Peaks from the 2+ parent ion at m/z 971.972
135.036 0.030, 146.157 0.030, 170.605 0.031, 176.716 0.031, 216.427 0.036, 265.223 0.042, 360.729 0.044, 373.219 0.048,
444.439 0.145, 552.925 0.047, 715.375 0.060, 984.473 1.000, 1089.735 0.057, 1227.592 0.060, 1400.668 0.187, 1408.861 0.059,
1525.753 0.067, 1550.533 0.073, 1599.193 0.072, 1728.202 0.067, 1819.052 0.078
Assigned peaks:
  373.219 y3
  715.375 y6
  984.473 y9
  1400.668 y13
Best match: SVVEQSSLEPGDDQVPTR
Confidence: low

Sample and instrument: organism=Arabidopsis thaliana. Recorded for this sample: strain: Col-0; extract: anti-YFP co-immunoprecipitate. The protease here was trypsin. The mass spectrometer was Q Exactive. Charge deconvolution was applied to those fragments whose charge was readable.